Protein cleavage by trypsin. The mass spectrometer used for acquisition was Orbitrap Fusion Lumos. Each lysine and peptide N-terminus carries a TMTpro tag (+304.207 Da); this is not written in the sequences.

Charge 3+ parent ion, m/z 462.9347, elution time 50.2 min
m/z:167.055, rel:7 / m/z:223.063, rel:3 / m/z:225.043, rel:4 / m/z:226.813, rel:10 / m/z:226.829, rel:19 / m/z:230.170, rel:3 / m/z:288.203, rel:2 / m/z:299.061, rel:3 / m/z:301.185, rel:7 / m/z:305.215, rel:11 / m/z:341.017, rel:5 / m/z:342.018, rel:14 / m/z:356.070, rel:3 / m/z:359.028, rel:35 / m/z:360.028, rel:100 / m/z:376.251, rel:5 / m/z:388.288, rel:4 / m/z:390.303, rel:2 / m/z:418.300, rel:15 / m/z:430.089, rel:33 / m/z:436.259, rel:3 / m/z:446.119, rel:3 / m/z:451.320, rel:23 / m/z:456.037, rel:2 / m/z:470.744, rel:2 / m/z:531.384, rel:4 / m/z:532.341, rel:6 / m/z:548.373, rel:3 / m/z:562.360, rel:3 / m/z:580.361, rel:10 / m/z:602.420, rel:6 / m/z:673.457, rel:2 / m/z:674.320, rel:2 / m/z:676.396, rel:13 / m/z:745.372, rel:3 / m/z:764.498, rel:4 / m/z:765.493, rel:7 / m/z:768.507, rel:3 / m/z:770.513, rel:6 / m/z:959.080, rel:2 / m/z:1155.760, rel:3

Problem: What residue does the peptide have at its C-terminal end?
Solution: Lysine, K.

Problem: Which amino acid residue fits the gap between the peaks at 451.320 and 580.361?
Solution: Difference 129.041, in line with glutamate (E) (residue mass 129.043).

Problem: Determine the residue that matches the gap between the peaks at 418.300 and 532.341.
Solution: With a residue mass of 114.043, asparagine (N) matches the gap of 114.041.

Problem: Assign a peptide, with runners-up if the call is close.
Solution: LNSGMEK
How sure: very high

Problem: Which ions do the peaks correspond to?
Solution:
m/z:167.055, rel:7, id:? / m/z:223.063, rel:3, id:? / m/z:225.043, rel:4, id:? / m/z:226.813, rel:10, id:? / m/z:226.829, rel:19, id:? / m/z:230.170, rel:3, id:? / m/z:288.203, rel:2, id:? / m/z:299.061, rel:3, id:? / m/z:301.185, rel:7, id:? / m/z:305.215, rel:11, id:tag ion / m/z:341.017, rel:5, id:? / m/z:342.018, rel:14, id:? / m/z:356.070, rel:3, id:? / m/z:359.028, rel:35, id:? / m/z:360.028, rel:100, id:? / m/z:376.251, rel:5, id:? / m/z:388.288, rel:4, id:? / m/z:390.303, rel:2, id:a1 / m/z:418.300, rel:15, id:b1 / m/z:430.089, rel:33, id:? / m/z:436.259, rel:3, id:? / m/z:446.119, rel:3, id:? / m/z:451.320, rel:23, id:y1 / m/z:456.037, rel:2, id:? / m/z:470.744, rel:2, id:? / m/z:531.384, rel:4, id:? / m/z:532.341, rel:6, id:b2 / m/z:548.373, rel:3, id:? / m/z:562.360, rel:3, id:? / m/z:580.361, rel:10, id:y2 / m/z:602.420, rel:6, id:? / m/z:673.457, rel:2, id:? / m/z:674.320, rel:2, id:? / m/z:676.396, rel:13, id:b4 / m/z:745.372, rel:3, id:? / m/z:764.498, rel:4, id:? / m/z:765.493, rel:7, id:? / m/z:768.507, rel:3, id:? / m/z:770.513, rel:6, id:? / m/z:959.080, rel:2, id:? / m/z:1155.760, rel:3, id:?